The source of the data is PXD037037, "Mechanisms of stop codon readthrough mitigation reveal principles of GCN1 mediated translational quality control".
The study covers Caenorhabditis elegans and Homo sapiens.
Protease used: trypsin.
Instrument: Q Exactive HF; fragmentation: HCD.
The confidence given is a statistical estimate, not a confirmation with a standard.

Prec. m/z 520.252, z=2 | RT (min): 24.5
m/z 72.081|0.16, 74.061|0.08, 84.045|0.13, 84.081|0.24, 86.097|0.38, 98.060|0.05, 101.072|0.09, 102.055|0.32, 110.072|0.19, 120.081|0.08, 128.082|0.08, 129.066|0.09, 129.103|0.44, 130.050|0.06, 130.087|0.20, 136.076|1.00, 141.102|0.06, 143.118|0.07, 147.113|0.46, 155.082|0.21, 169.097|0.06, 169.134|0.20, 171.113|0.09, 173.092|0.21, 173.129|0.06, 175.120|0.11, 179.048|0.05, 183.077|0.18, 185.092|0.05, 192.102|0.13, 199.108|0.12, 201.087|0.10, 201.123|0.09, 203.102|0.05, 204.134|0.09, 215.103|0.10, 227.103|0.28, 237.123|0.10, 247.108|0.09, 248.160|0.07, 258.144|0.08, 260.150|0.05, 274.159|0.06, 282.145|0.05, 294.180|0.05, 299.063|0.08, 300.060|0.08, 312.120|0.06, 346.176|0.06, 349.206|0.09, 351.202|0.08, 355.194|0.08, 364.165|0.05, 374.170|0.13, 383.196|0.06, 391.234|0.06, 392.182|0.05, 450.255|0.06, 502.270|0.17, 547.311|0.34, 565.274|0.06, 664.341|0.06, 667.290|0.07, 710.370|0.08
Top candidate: EAEYPTTTK (99%)
Mods: none
Monoisotopic mass: 1038.4870 Da
Intensity explained: 48%
Bond coverage: 7 of 8
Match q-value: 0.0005
Source protein: ADP-ribosylation factor-related protein 1 (CELE_R186.3, Q22013)
Residues: 62-70
Taxon: Caenorhabditis elegans
Residues whose order the peaks leave open: E1-A2
What each peak is:
m/z 72.081|0.16 (n/a), 74.061|0.08 (imm T), 84.045|0.13 (imm E-H2O), 84.081|0.24 (imm K-NH3), 86.097|0.38 (n/a), 98.060|0.05 (n/a), 101.072|0.09 (n/a), 102.055|0.32 (a1), 110.072|0.19 (n/a), 120.081|0.08 (n/a), 128.082|0.08 (n/a), 129.066|0.09 (n/a), 129.103|0.44 (y1-H2O), 130.050|0.06 (n/a), 130.087|0.20 (y1-NH3), 136.076|1.00 (imm Y), 141.102|0.06 (n/a), 143.118|0.07 (n/a), 147.113|0.46 (y1), 155.082|0.21 (n/a), 169.097|0.06 (n/a), 169.134|0.20 (n/a), 171.113|0.09 (n/a), 173.092|0.21 (a2), 173.129|0.06 (n/a), 175.120|0.11 (n/a), 179.048|0.05 (n/a), 183.077|0.18 (b2-H2O), 185.092|0.05 (n/a), 192.102|0.13 (n/a), 199.108|0.12 (n/a), 201.087|0.10 (b2), 201.123|0.09 (n/a), 203.102|0.05 (n/a), 204.134|0.09 (n/a), 215.103|0.10 (n/a), 227.103|0.28 (n/a), 237.123|0.10 (n/a), 247.108|0.09 (n/a), 248.160|0.07 (y2), 258.144|0.08 (n/a), 260.150|0.05 (n/a), 274.159|0.06 (y5^2+), 282.145|0.05 (n/a), 294.180|0.05 (n/a), 299.063|0.08 (n/a), 300.060|0.08 (n/a), 312.120|0.06 (b3-H2O), 346.176|0.06 (n/a), 349.206|0.09 (y3), 351.202|0.08 (n/a), 355.194|0.08 (n/a), 364.165|0.05 (n/a), 374.170|0.13 (n/a), 383.196|0.06 (n/a), 391.234|0.06 (n/a), 392.182|0.05 (n/a), 450.255|0.06 (y4), 502.270|0.17 (n/a), 547.311|0.34 (y5), 565.274|0.06 (n/a), 664.341|0.06 (n/a), 667.290|0.07 (n/a), 710.370|0.08 (y6)